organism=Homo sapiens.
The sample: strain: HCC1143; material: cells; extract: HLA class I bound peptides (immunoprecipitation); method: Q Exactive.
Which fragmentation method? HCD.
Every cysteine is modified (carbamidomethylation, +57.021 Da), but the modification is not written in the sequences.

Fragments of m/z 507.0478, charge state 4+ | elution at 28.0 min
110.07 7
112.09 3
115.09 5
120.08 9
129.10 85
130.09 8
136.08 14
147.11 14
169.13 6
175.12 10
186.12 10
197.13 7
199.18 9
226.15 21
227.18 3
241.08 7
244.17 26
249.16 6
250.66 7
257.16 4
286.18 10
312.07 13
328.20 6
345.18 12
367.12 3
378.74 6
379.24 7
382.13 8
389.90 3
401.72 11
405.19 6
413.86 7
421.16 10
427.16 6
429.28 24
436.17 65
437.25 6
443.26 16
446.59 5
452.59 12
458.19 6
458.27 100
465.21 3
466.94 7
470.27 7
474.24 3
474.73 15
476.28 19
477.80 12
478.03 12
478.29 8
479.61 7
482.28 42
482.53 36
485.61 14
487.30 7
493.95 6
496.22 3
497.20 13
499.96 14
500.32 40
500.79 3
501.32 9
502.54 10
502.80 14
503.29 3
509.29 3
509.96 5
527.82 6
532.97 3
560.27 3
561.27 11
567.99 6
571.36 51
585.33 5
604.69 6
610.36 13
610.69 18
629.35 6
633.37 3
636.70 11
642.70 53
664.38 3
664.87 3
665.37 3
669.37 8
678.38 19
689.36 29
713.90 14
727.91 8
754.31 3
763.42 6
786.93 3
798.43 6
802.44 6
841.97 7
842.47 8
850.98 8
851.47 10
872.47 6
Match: VPKKEESVKKDSVAAGKPK
Posterior probability: 99%
Molecular formula: C89H157N25O28
Calculated mass: 2024.1630 Da
Mass error: -0.4 ppm
Intensity explained: 49%
Backbone bonds with an ion: 13 of 18
Protein: Microtubule-associated protein 1B (MAP1B, P46821)
Protein positions: 759-777
Species: Homo sapiens
Observed mass: 2024.162 Da
Residues the ladder does not order: E5-S7, V8-K9, D11-S12, G16-K17
Fragment ions:
- y1, 147.11
- y2, 244.17
- y4, 429.28
- y5, 500.32
- y5²⁺, 250.66
- y6, 571.36
- y6²⁺, 286.18
- y9, 872.47
- y10²⁺, 500.79
- y15²⁺, 786.93
- y16²⁺, 850.98
- y17³⁺, 610.36
- y18³⁺, 642.70
- y18⁴⁺, 482.28
- b2, 197.13
- b7, 798.43
- b12²⁺, 678.38
- b12³⁺, 452.59
- b13²⁺, 727.91
- b13³⁺, 485.61
- b14²⁺, 763.42
- b14³⁺, 509.29
- b15³⁺, 532.97
- y1-H2O, 129.10
- y1-NH3, 130.09
- y2-H2O, 226.15
- y14-NH3²⁺, 713.90
- y16-H2O²⁺, 841.97
- y16-NH3²⁺, 842.47
- b12-H2O²⁺, 669.37
- a2, 169.13
- p-H2O⁴⁺, 502.54
- p-NH3⁴⁺, 502.80
- int(AGK), 257.16
- int(AAGK), 328.20
- y18⁴⁺ isotope, 482.53
- y17³⁺ isotope, 610.69